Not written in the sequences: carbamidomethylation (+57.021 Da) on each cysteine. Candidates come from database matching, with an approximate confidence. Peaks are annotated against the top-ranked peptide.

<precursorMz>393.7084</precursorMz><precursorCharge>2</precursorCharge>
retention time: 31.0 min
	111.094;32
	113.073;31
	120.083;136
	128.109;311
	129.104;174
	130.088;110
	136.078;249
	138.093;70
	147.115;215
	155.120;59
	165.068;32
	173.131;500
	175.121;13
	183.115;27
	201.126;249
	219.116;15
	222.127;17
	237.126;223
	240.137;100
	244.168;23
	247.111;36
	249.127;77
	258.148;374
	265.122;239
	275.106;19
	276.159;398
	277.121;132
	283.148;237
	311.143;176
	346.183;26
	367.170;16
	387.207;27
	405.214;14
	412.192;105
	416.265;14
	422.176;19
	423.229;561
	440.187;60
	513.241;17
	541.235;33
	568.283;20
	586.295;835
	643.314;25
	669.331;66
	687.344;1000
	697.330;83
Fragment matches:
120.083: imm F
129.104: y1-18
130.088: y1-17
136.078: imm Y
147.115: y1
173.131: a2
183.115: b2-18
201.126: b2
237.126: int(TY-28)
247.111: int(TY-18)
249.127: int(FE-28)
258.148: y2-18
265.122: int(TY)
276.159: y2
277.121: int(FE)
283.148: int(YF-28)
311.143: int(YF)
346.183: b3-18
405.214: y3-18
412.192: int(TYF)
422.176: int(YFE-18)
423.229: y3
440.187: int(YFE)
541.235: int(TYFE)
568.283: y4-18
586.295: y4
669.331: y5-18
687.344: y5
Ranked matches:
1. VTYFEK (99%)
Modified residues: none; Theoretical neutral mass: 785.3960 Da; Matched intensity: 87%; Backbone bonds with an ion: 5 of 5

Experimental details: The sample was obtained from Homo sapiens. Enzymatic digestion was performed using trypsin. The experiment used HCD for fragmentation.